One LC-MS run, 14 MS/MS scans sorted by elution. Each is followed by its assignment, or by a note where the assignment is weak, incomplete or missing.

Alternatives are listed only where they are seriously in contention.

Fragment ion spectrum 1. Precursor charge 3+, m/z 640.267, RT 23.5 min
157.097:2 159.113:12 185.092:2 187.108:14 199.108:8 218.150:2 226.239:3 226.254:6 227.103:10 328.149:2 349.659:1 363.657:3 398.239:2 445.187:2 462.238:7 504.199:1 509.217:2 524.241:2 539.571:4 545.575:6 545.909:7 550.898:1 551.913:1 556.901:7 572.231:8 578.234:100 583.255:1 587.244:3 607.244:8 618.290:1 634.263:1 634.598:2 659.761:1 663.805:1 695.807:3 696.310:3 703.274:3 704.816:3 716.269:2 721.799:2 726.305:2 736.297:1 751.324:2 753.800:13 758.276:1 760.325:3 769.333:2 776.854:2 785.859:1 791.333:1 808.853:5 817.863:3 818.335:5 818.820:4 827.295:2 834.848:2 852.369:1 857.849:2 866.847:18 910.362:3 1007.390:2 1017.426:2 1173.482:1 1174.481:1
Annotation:
218.150  y2 +AK
462.238  y4 +PM(ox)
716.269  y6 +SS(ph)
1007.390  y8 +YQ
504.199  y8^2
659.761  y11^2 +SSH
703.274  y12^2 +S
753.800  y13^2 +T
866.847  y15^2 +PE
578.234  y15^3
910.362  y16^2 +S
187.108  b2 +VS
398.239  y4-CH4SO
618.290  y6-H3PO4
827.295  y7-NH3
607.244  y10-H2O^2
704.816  y13-H3PO4^2
721.799  y13-CH4SO^2
769.333  y14-H3PO4^2
817.863  y15-H3PO4^2
834.848  y15-CH4SO^2
857.849  y15-H2O^2
159.113  a2
634.263  precursor-H2O^3
634.598  precursor-NH3^3
328.149  internal PET
Proposed sequence: VSPETSSSHYQSS(ph)PM(ox)AK
Certainty: 75%
Other candidates: VSPETSSSHYQS(ph)SPM(ox)AK (prob. 20%)
Same sequence; the site is what is uncertain.

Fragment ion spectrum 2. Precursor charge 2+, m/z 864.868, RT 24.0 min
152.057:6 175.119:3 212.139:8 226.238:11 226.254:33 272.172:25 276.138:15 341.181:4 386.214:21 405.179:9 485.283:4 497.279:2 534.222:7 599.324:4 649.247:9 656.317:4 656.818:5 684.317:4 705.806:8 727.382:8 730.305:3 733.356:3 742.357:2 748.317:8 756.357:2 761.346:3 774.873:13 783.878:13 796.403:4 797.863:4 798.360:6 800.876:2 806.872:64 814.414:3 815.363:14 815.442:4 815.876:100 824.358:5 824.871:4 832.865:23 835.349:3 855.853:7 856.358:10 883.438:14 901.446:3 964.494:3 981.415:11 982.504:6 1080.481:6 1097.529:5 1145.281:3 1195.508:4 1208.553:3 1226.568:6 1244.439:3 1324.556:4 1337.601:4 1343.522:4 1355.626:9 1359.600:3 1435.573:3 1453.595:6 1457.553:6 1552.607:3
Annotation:
175.119  y1 +R
272.172  y2 +P
386.214  y3 +N
485.283  y4 +V
599.324  y5 +N
727.382  y6 +Q
981.415  y8 +SS(ph)
1080.481  y9 +V
1195.508  y10 +D
1324.556  y11 +E
1453.595  y12 +E
276.138  b2 +M(ox)K
405.179  b3 +E
534.222  b4 +E
649.247  b5 +D
748.317  b6 +V
835.349  b7 +S
1244.439  b10 +S(ph)QN
1343.522  b11 +V
1457.553  b12 +N
796.403  y7-H3PO4
883.438  y8-H3PO4
982.504  y9-H3PO4
1097.529  y10-H3PO4
1226.568  y11-H3PO4
1355.626  y12-H3PO4
1435.573  y12-H2O
742.357  y13-H3PO4^2
212.139  b2-CH4SO
341.181  b3-CH4SO
684.317  b6-CH4SO
730.305  b6-H2O
1359.600  b12-H3PO4
815.876  precursor-H3PO4^2
832.865  precursor-CH4SO^2
855.853  precursor-H2O^2
856.358  precursor-NH3^2
Proposed sequence: M(ox)KEEDVSS(ph)QNVNPR
Certainty: 90%
Other candidates: M(ox)KEEDVS(ph)SQNVNPR (prob. 10%)
Same sequence; the site is what is uncertain.
Share of listed intensity explained: 62%

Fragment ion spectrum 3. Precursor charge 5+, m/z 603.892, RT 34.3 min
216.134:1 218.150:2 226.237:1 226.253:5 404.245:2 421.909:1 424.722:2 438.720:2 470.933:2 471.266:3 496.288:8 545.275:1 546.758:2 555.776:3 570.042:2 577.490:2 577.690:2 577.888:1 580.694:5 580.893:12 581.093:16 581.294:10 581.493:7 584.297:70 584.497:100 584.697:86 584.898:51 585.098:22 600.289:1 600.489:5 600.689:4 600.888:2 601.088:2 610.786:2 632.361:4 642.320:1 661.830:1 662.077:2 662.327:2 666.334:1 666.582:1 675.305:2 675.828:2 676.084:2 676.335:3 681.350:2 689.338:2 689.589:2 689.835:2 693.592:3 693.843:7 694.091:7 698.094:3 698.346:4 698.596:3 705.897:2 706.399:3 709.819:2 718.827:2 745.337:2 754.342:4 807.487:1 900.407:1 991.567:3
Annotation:
218.150  y2 +AK
545.275  y10^2
681.350  y13^2 +GSK
642.320  b5
438.720  b7^2 +PH
546.758  b9^2 +TD
610.786  b10^2 +Q
675.305  b11^2 +E
718.827  b12^2 +S
754.342  b13^2 +A
807.487  y8-H3PO4
404.245  y8-H3PO4^2
991.567  y10-H3PO4
496.288  y10-H3PO4^2
632.361  y13-H3PO4^2
705.897  y14-H3PO4^2
709.819  b12-H2O^2
745.337  b13-H2O^2
584.297  precursor-H3PO4^5
600.289  precursor-H2O^5
600.489  precursor-NH3^5
584.497  precursor-H3PO4^5 13C
584.697  precursor-H3PO4^5 13C2
584.898  precursor-H3PO4^5 13C3
600.689  precursor-NH3^5 13C
600.888  precursor-NH3^5 13C2
601.088  precursor-NH3^5 13C3
706.399  y14-H3PO4^2 13C
Proposed sequence: KQQEQPHTDQESAFGSKPSPARPVS(ph)AK
Certainty: 60%
Other candidates: KQQEQPHTDQESAFGSKPS(ph)PARPVSAK (prob. 30%)
Same sequence; the site is what is uncertain.

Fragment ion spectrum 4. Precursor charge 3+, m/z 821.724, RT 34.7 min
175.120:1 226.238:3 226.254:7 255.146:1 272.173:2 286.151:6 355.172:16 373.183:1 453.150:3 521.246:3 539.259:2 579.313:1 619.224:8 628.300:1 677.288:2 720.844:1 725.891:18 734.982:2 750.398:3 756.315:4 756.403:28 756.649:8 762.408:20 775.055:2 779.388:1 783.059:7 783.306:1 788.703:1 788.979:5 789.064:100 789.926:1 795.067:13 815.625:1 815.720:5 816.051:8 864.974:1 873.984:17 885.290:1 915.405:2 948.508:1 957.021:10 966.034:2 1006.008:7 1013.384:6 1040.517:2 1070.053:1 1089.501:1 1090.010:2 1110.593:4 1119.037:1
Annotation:
175.120  y1 +R
272.173  y2 +P
1110.593  y10
725.891  y13^2 +PSR
873.984  y16^2 +PAK
1006.008  y18^2 +PS(ph)
1089.501  y19^2 +S(ph)
286.151  b2 +RE
453.150  b3 +S(ph)
885.290  b7
1013.384  b8 +K
677.288  b11^2 +PSR
255.146  y2-NH3
864.974  y16-H2O^2
957.021  y18-H3PO4^2
1040.517  y19-H3PO4^2
355.172  b3-H3PO4
619.224  b5-H3PO4
915.405  b8-H3PO4
628.300  b11-H3PO4^2
789.064  precursor-H3PO4^3
815.720  precursor-H2O^3
816.051  precursor-NH3^3
1090.010  y19^2 13C
Proposed sequence: RES(ph)PS(ph)PAKPSRPSPSQQTIPR
Certainty: 90%
Other candidates: none found
Share of listed intensity explained: 65%

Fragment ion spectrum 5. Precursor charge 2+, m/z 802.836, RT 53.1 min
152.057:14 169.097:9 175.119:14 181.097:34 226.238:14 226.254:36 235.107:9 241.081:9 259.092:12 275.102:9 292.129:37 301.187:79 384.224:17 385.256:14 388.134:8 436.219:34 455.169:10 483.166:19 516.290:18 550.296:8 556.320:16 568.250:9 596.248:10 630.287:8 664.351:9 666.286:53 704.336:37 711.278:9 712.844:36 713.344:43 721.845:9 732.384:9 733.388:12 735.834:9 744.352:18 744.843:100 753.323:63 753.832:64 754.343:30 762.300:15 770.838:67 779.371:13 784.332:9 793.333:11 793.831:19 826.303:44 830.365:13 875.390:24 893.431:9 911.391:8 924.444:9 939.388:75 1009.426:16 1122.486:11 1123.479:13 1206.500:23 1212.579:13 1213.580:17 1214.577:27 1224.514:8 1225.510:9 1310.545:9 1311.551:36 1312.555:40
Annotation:
301.187  y3 +PGK
666.286  y6 +PST(ph)
779.371  y7 +I
1009.426  y9 +DD
630.287  y11^2 +HL
483.166  b4
596.248  b5 +L
711.278  b6 +D
826.303  b7 +D
939.388  b8 +I
1123.479  b10 +PS
384.224  y4-H3PO4
762.300  b7-CH4SO
875.390  b8-CH4SO
1206.500  b11-H3PO4
455.169  a4
911.391  a8
770.838  precursor-CH4SO^2
793.831  precursor-H2O^2
Proposed sequence: (pyro)-QM(ox)SHLDDIPST(ph)PGK
Certainty: 95%
Other candidates: none found
Share of listed intensity explained: 35%

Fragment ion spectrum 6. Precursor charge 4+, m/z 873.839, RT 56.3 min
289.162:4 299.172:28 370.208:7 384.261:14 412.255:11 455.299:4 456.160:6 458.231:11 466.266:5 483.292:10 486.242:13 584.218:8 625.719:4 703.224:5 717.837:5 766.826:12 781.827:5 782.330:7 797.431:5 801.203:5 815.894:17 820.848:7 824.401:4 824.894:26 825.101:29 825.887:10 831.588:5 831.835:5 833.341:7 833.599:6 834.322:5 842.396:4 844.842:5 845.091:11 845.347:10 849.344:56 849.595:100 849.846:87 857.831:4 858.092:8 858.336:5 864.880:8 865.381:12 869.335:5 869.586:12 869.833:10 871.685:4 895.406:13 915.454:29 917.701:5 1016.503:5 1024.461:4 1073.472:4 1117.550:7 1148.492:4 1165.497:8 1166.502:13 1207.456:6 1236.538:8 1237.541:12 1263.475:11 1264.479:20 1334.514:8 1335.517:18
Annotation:
834.322  y27^4
782.330  b7
895.406  b8 +L
1024.461  b9 +E
456.160  y7-H2O^2
625.719  y10-H3PO4^2
849.344  precursor-H3PO4^4
869.335  precursor-H2O^4
869.586  precursor-NH3^4
849.595  precursor-H3PO4^4 13C
849.846  precursor-H3PO4^4 13C2
869.833  precursor-NH3^4 13C
Proposed sequence: ASEDELHLESDM(ox)DKNVSLDS(ph)HDENS(ph)DQEK
Certainty: 35%
Other candidates: ASEDELHLESDM(ox)DKNVS(ph)LDS(ph)HDENSDQEK (prob. 5%); anything else (prob. 60%)
Same sequence; the site is what is uncertain.

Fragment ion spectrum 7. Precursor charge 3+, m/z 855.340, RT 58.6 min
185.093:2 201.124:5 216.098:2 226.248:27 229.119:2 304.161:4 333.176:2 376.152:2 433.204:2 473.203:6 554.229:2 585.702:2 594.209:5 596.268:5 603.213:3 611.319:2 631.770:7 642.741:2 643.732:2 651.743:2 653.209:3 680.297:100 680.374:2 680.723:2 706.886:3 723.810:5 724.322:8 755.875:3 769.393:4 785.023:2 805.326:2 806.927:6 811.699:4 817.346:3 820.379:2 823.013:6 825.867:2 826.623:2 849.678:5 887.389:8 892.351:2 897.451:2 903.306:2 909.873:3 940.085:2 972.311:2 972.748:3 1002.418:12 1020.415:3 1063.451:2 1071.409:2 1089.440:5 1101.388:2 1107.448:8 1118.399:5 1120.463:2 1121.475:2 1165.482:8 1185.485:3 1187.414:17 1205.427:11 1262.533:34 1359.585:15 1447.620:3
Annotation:
304.161  y2 +ER
433.204  y3 +E
596.268  y4 +Y
724.322  y5 +Q
887.389  y6 +Y
1002.418  y7 +D
1165.482  y8 +Y
1262.533  y9 +P
631.770  y9^2
1359.585  y10 +P
680.297  y10^2
723.810  y11^2 +S
653.209  b5
903.306  b7 +SY
1118.399  b9 +SQ
1205.427  b10 +S
603.213  b10^2
651.743  b11^2 +P
805.326  b7-H3PO4
892.351  b8-H3PO4
1020.415  b9-H3PO4
1107.448  b10-H3PO4
1187.414  b10-H2O
554.229  b10-H3PO4^2
594.209  b10-H2O^2
642.741  b11-H2O^2
185.093  internal SP
216.098  internal SQ
376.152  internal PYD
473.203  internal PPYD
Proposed sequence: ANS(ph)YHSYSQSPPYDYQYEER
Certainty: 85%
Other candidates: ANSYHS(ph)YSQSPPYDYQYEER (prob. 10%)
Same sequence; the site is what is uncertain.
Share of listed intensity explained: 71%

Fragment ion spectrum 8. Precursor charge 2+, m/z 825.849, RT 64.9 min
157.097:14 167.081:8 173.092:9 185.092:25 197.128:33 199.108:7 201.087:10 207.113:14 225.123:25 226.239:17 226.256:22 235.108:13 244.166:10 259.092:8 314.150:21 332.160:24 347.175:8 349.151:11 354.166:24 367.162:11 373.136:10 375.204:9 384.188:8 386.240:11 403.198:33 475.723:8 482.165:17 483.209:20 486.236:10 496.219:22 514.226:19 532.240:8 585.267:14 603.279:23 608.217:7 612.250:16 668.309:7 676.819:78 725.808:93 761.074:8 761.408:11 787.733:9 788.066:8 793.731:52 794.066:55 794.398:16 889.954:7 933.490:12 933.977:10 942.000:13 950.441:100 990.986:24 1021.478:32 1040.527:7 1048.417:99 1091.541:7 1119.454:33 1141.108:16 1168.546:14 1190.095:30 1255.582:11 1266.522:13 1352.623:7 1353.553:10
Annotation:
608.217  y4
1048.417  y8
1119.454  y9 +A
1266.522  y10 +F
1353.553  y11 +S
725.808  y12^2 +P
201.087  b2 +EA
532.240  b5 +PSF
603.279  b6 +A
347.175  y3-H3PO4
950.441  y8-H3PO4
475.723  y8-H3PO4^2
1021.478  y9-H3PO4
1168.546  y10-H3PO4
1255.582  y11-H3PO4
1352.623  y12-H3PO4
676.819  y12-H3PO4^2
367.162  b4-H2O
514.226  b5-H2O
585.267  b6-H2O
173.092  a2
157.097  internal PS-CO
167.081  internal PS-H2O
185.092  internal PS
199.108  internal PT
207.113  internal SF-CO
235.108  internal SF
314.150  internal PSF-H2O
332.160  internal PSF
384.188  internal APTN
403.198  internal APSF
Proposed sequence: EAPSFAPTNQYMS(ph)K
Certainty: 99%
Other candidates: none found
Share of listed intensity explained: 58%

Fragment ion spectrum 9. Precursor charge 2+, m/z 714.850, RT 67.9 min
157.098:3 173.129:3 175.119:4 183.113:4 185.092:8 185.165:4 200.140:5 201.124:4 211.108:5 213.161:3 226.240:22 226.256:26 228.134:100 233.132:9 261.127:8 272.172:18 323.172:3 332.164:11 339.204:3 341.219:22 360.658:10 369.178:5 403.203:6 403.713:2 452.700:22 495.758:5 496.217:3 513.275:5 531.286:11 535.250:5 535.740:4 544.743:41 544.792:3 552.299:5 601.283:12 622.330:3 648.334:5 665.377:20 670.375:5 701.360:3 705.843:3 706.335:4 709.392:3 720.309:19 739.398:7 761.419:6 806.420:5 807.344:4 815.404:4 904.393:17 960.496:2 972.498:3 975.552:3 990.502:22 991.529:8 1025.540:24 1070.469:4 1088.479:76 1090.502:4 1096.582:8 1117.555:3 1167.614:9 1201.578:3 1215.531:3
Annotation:
175.119  y1 +R
272.172  y2 +P
720.309  y6
360.658  y6^2
807.344  y7 +S
904.393  y8 +P
452.700  y8^2
496.217  y9^2 +S
1088.479  y10 +P
544.743  y10^2
601.283  y11^2 +I
228.134  b2 +IN
341.219  b3 +I
709.392  b7
622.330  y6-H3PO4
806.420  y8-H3PO4
403.713  y8-H3PO4^2
990.502  y10-H3PO4
1070.469  y10-H2O
495.758  y10-H3PO4^2
535.740  y10-H2O^2
552.299  y11-H3PO4^2
211.108  b2-NH3
200.140  a2
705.843  precursor-H2O^2
706.335  precursor-NH3^2
157.098  internal PS-CO
185.092  internal PS
369.178  internal PSPS
Proposed sequence: INIPSPSPPS(ph)SPR
Certainty: 55%
Other candidates: INIPSPSPPSS(ph)PR (prob. 40%)
Same sequence; the site is what is uncertain.

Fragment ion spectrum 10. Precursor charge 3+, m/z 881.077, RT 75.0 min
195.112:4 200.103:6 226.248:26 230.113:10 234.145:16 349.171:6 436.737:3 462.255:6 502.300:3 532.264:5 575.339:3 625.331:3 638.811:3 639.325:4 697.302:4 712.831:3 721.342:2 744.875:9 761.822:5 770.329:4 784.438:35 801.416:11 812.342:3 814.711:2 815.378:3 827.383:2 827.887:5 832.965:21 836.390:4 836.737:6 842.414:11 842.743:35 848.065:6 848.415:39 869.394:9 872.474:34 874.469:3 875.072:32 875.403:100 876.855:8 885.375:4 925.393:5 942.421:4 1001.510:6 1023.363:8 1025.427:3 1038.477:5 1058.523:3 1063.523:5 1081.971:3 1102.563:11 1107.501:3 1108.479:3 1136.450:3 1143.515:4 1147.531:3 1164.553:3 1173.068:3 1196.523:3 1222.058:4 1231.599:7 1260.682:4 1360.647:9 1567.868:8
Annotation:
234.145  y2 +SK
349.171  y3 +D
462.255  y4 +L
575.339  y5 +L
872.474  y8 +PAE
436.737  y8^2
1001.510  y9 +E
1102.563  y10 +T
1231.599  y11 +E
1360.647  y12 +E
744.875  y13^2 +K
801.416  y14^2 +I
1107.501  y19^2
814.711  y21^3 +DL
200.103  b2 +QA
770.329  b13^2
885.375  b15^2 +TE
1058.523  y19-H3PO4^2
625.331  b6-H3PO4
827.383  b8-H3PO4
942.421  b9-H3PO4
1023.363  b9-NH3
1136.450  b10-NH3
697.302  b12-NH3^2
721.342  b13-H3PO4^2
761.822  b13-NH3^2
812.342  b14-NH3^2
836.390  b15-H3PO4^2
876.855  b15-NH3^2
925.393  b16-NH3^2
1025.427  b18-NH3^2
1081.971  b19-NH3^2
848.415  precursor-H3PO4^3
875.072  precursor-H2O^3
875.403  precursor-NH3^3
Proposed sequence: QADLS(ph)KDSDIKEETEPAELLDSK
Certainty: 90%
Other candidates: QADLSKDS(ph)DIKEETEPAELLDSK (prob. 5%)
Same sequence; the site is what is uncertain.
Share of listed intensity explained: 61%

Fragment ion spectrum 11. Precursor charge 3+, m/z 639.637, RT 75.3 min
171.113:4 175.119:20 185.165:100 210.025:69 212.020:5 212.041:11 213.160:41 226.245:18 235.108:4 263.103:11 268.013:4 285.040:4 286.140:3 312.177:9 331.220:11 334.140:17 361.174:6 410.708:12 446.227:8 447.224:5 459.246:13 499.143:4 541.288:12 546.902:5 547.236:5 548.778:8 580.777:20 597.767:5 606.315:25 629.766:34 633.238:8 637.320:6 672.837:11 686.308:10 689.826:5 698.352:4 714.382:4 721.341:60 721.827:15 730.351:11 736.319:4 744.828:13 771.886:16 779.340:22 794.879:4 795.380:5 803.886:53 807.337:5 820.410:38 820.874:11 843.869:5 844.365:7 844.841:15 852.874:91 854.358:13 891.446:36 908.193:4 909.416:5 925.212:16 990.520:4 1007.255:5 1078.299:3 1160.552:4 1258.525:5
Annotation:
175.119  y1 +R
331.220  y2 +R
1258.525  y10
629.766  y10^2
686.308  y11^2 +L
721.827  y12^2 +A
779.340  y13^2 +D
852.874  y14^2 +F
909.416  y15^2 +I
213.160  b2 +VI
1160.552  y10-H3PO4
580.777  y10-H3PO4^2
597.767  y10-CH4SO^2
637.320  y11-H3PO4^2
672.837  y12-H3PO4^2
689.826  y12-CH4SO^2
730.351  y13-H3PO4^2
803.886  y14-H3PO4^2
820.874  y14-CH4SO^2
843.869  y14-H2O^2
844.365  y14-NH3^2
185.165  a2
235.108  internal FD-CO
263.103  internal FD
334.140  internal FDA
447.224  internal IFDA
Proposed sequence: VIFDALPTS(ph)QATM(ox)DRR
Certainty: 45%
Other candidates: VIFDALPT(ph)SQATM(ox)DRR (prob. 30%); VIFDALPTSQAT(ph)M(ox)DRR (prob. 20%)
Same sequence; the site is what is uncertain.

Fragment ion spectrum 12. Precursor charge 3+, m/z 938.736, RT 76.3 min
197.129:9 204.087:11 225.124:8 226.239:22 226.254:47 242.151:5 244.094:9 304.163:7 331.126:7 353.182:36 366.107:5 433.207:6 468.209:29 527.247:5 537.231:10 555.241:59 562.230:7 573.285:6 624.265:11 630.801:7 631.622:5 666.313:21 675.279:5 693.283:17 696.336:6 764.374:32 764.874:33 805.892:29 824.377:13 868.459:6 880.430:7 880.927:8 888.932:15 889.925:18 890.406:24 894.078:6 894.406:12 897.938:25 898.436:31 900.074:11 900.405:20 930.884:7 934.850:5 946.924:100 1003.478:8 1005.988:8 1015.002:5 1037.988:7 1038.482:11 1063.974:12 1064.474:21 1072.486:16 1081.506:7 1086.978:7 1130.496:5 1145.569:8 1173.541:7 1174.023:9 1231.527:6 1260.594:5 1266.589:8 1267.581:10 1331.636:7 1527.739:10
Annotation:
304.163  y2 +ER
433.207  y3 +E
1145.569  y9
573.285  y9^2
1260.594  y10 +D
630.801  y10^2
1331.636  y11 +A
666.313  y11^2
1527.739  y13 +PV
764.374  y13^2
946.924  y16^2 +PST(ph)
1003.478  y17^2 +L
1086.978  y18^2 +S(ph)
1130.496  y19^2 +S
1174.023  y20^2 +S
1231.527  y21^2 +D
225.124  b2 +(pyro)-QL
353.182  b3 +Q
468.209  b4 +D
555.241  b5 +S
805.892  y14-H3PO4^2
897.938  y16-H3PO4^2
1037.988  y18-H3PO4^2
1081.506  y19-H3PO4^2
537.231  b5-H2O
624.265  b6-H2O
824.377  b8-H3PO4
197.129  a2
527.247  a5
242.151  internal LQ
244.094  internal QD
331.126  internal QDS
366.107  internal PST(ph)
562.230  internal PST(ph)PV
764.874  y13^2 13C
898.436  y16-H3PO4^2 13C
1038.482  y18-H3PO4^2 13C
Proposed sequence: (pyro)-QLQDSSS(ph)LPST(ph)PVADNNENKIEER
Certainty: 85%
Other candidates: (pyro)-QLQDSS(ph)SLPST(ph)PVADNNENKIEER (prob. 5%)
Same sequence; the site is what is uncertain.
Share of listed intensity explained: 64%

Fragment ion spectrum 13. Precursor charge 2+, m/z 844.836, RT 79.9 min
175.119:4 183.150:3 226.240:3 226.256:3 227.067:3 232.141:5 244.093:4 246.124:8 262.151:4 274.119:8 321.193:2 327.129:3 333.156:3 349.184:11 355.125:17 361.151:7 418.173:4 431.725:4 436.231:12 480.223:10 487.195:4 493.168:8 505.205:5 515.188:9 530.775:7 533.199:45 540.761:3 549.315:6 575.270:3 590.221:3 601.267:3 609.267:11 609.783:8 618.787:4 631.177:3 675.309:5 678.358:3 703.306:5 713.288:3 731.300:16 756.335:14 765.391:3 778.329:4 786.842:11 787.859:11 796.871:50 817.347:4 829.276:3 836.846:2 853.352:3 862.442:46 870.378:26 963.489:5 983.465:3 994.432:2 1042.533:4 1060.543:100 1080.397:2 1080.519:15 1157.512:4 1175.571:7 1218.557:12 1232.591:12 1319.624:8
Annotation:
175.119  y1 +R
262.151  y2 +S
349.184  y3 +S
480.223  y4 +M
609.267  y5 +E
756.335  y6 +F
870.378  y7 +N
983.465  y8 +I
1080.519  y9 +P
540.761  y9^2
227.067  b2 +(pyro)-QD
355.125  b3 +Q
1080.397  b9
853.352  y7-NH3
575.270  y10-H3PO4^2
618.787  y11-H3PO4^2
327.129  a3
Proposed sequence: (pyro)-QDQSS(ph)PINFEMSSR
Certainty: 95%
Other candidates: none found
Share of listed intensity explained: 22%

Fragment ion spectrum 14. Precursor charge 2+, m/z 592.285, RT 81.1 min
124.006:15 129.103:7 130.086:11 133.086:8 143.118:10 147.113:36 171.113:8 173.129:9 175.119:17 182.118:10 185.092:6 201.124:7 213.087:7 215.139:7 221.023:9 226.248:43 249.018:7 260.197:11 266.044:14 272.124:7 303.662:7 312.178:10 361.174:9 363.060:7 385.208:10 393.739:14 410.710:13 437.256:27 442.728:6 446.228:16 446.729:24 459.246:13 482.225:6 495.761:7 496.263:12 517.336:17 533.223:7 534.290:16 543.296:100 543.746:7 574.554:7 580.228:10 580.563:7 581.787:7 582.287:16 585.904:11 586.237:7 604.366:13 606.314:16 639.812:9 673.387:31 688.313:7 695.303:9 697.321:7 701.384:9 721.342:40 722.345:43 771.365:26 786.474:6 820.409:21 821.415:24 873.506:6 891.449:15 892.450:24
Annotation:
147.113  y1 +K
260.197  y2 +I
517.336  y5 +GSL
604.366  y6 +S
771.365  y7 +S(ph)
442.728  y8^2 +L
213.087  b2 +(pyro)-QT
129.103  y1-H2O
130.086  y1-NH3
673.387  y7-H3PO4
786.474  y8-H3PO4
393.739  y8-H3PO4^2
873.506  y9-H3PO4
437.256  y9-H3PO4^2
482.225  b5-H3PO4
185.092  a2
272.124  a3
543.296  precursor-H3PO4^2
Proposed sequence: (pyro)-QTSLS(ph)SGSLIK
Certainty: 99%
Other candidates: none found
Share of listed intensity explained: 36%

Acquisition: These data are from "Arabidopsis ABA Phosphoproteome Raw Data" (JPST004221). The sample was prepared from Arabidopsis thaliana. Sample details: strain: Col-0; genotype: wild type; material: root; treatment: abscisic acid (ABA); dose: 50 µM; time: 0 min; extract: phosphopeptide enrichment (HAMMOC). The enzyme used for digestion was trypsin. MS instrument: Q Exactive | fragmentation: HCD.